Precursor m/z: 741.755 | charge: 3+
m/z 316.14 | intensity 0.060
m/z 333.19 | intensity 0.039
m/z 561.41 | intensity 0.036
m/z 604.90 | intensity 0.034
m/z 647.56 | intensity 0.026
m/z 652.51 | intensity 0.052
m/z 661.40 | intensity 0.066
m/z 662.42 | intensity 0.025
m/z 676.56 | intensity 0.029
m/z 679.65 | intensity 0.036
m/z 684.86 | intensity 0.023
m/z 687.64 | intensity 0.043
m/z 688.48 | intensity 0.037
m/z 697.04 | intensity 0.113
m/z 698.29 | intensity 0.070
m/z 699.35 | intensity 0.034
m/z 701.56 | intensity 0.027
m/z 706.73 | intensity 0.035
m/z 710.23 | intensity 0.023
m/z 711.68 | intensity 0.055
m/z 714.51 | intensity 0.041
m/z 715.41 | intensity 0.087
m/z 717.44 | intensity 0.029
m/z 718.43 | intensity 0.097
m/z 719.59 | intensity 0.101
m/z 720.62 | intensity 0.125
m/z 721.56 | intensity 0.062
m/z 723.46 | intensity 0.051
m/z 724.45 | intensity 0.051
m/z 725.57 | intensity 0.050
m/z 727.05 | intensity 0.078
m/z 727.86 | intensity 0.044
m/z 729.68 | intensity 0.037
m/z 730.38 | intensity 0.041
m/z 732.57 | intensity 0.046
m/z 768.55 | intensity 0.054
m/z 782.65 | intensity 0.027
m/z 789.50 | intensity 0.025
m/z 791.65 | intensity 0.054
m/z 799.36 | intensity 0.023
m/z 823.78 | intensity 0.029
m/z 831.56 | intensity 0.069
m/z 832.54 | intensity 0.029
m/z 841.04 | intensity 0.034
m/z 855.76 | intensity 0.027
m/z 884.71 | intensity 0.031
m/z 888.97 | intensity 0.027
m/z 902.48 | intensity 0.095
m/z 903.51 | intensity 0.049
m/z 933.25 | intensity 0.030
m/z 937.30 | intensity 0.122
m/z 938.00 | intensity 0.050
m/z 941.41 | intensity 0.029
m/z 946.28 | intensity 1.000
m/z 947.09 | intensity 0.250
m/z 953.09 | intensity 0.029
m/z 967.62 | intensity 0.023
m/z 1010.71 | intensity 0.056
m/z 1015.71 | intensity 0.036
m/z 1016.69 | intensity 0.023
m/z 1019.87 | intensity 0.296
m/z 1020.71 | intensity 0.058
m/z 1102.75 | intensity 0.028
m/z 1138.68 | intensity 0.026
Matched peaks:
| m/z | ion |
|---|---|
| 718.43 | y8 |
| 831.56 | y9 |
| 902.48 | y10 |
| 1015.71 | y11 |
| 1102.75 | y12 |
| 841.04 | y18 2+ |
| 946.28 | y20 2+ |
| 1019.87 | y21 2+ |
| 333.19 | b2 |
| 604.90 | b11 2+ |
| 697.04 | b13 2+ |
| 953.09 | b19 2+ |
| 937.30 | y20-H2O 2+ |
| 903.51 | y10 M+1 |
| 1016.69 | y11 M+1 |
Proposed peptides:
  [Carbamidomethyl]-KFPLVLGGDHSIAIGTLAGTAK	strong, 85%
  another sequence or form	very weak, 15%
Mods: carbamidomethylation on the N-terminus; Intensity explained: 47%; Cleavages seen: 9 of 21; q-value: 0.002; From protein: Arginase (rocF, P39138); Residues: 88-109

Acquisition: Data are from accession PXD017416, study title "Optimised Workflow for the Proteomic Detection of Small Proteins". The biological material was derived from Bacillus subtilis subsp. subtilis str. 168. The sample: strain: 168 trp+; material: cells; extract: Lys-C digest; method: LTQ Orbitrap Elite, CID. Fragmentation was done with CID. Expect fragment mass errors of up to 0.5 m/z.